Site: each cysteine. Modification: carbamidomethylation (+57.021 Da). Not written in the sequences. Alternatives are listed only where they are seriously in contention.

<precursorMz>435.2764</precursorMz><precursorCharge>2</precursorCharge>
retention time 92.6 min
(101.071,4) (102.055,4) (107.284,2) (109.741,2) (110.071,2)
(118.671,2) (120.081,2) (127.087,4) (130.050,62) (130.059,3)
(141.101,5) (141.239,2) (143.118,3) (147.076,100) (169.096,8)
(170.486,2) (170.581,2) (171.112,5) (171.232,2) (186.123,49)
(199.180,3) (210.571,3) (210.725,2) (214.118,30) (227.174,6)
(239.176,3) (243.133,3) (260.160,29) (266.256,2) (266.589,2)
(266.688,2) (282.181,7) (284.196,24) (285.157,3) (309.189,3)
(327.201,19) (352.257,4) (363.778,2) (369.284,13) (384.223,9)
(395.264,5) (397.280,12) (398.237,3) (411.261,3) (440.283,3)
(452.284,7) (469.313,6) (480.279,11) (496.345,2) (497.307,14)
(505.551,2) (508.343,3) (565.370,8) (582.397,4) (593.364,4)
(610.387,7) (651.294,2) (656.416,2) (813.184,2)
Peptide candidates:
* NVLLGLLQ (0.99)
Chemical formula: C40H72N10O11
Monoisotopic mass: 868.5382 Da
Matched intensity: 75%
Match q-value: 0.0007
Source protein: Uncharacterized protein (AXG93_1865s1190, A0A176WI59)
Neutral mass: 868.538 Da
Peak assignments:
(101.071,4)(imm. Q) (102.055,4)(?) (107.284,2)(?) (109.741,2)(?) (110.071,2)(?)
(118.671,2)(?) (120.081,2)(?) (127.087,4)(?) (130.050,62)(y1-NH3) (130.059,3)(?)
(141.101,5)(?) (141.239,2)(?) (143.118,3)(internal LG-CO) (147.076,100)(y1) (169.096,8)(?)
(170.486,2)(?) (170.581,2)(?) (171.112,5)(internal LG) (171.232,2)(?) (186.123,49)(a2)
(199.180,3)(internal LL-CO) (210.571,3)(?) (210.725,2)(?) (214.118,30)(b2) (227.174,6)(internal LL)
(239.176,3)(?) (243.133,3)(y2-NH3) (260.160,29)(y2) (266.256,2)(?) (266.589,2)(?)
(266.688,2)(?) (282.181,7)(?) (284.196,24)(internal LLG) (285.157,3)(?) (309.189,3)(b3-H2O)
(327.201,19)(b3) (352.257,4)(?) (363.778,2)(?) (369.284,13)(?) (384.223,9)(?)
(395.264,5)(?) (397.280,12)(internal LLGL) (398.237,3)(?) (411.261,3)(?) (440.283,3)(b4)
(452.284,7)(?) (469.313,6)(a5) (480.279,11)(b5-NH3) (496.345,2)(?) (497.307,14)(b5)
(505.551,2)(?) (508.343,3)(?) (565.370,8)(?) (582.397,4)(a6) (593.364,4)(b6-NH3)
(610.387,7)(b6) (651.294,2)(?) (656.416,2)(?) (813.184,2)(?)

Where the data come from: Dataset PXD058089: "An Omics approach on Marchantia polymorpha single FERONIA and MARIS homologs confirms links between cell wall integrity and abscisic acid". organism=Marchantia polymorpha. The sample: run type: fraction series; material: thallus with rhizoids; pooled conditions: Tak-1, Tak-2, Mpfer-1, Mpmri-1; extract: strong cation exchange fractionation; fraction: SCX fraction 7. Digestion protease: trypsin. Fragment spectra were generated by HCD and measured on Q Exactive Plus.